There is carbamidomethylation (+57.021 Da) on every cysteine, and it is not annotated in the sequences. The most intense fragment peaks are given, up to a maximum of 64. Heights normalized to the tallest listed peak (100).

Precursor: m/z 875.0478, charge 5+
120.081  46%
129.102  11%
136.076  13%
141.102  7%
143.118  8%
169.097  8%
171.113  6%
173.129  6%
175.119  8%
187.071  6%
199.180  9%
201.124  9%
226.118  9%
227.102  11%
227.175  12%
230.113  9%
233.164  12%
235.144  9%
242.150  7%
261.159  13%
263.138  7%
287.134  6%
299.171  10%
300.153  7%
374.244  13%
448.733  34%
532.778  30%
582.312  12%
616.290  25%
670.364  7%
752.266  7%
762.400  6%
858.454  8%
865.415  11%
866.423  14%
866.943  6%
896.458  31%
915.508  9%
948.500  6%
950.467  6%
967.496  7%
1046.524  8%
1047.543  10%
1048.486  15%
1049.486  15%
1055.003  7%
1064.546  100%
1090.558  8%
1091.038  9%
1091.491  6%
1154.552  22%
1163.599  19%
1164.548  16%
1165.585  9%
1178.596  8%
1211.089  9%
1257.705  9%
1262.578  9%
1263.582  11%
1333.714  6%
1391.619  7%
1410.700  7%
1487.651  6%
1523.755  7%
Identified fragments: 175.119 is y1+ +R, 670.364 is y6+, 896.458 is y8+ +PE, 448.733 is y8++, 967.496 is y9+ +A, 1064.546 is y10+ +P, 532.778 is y10++, 582.312 is y11++ +V, 1333.714 is y13+ +GI, 187.071 is b2+ +EG, 300.153 is b3+ +I, 1262.578 is b10+, 1391.619 is b11+ +E, 1055.003 is b17++, 1154.552 is b19++ +AQ, 1211.089 is b20++ +I, 950.467 is y9-NH3+, 141.102 is PA-CO internal, 143.118 is GI-CO internal, 169.097 is PA internal, 171.113 is GI internal, 227.102 is PE internal, 230.113 is QT internal, 233.164 is IF-CO internal, 242.150 is QI internal, 261.159 is IF internal, 287.134 is TQG internal, 299.171 is QGI internal, 374.244 is IFL internal, 120.081 is imm F, 136.076 is imm Y, 1263.582 is b10+ isotope
Candidates:
* EGIVDWREYNEKEIFEAAQIFLQTQGIVPAPESSHAIR: probable
Modified residues: none
Elemental formula: C197H300N52O61
Calculated monoisotopic mass: 4370.1971 Da
Precursor mass error: +1.2 ppm
Share of listed intensity explained: 61%
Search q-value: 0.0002
Precursor neutral mass: 4370.203 Da

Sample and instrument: Experimental condition: organism: Metallosphaera javensis; material: whole cells; treatment: none (host monoculture). Digest: trypsin. Mass spectrometer: Orbitrap Exploris 480. Fragmentation method: HCD.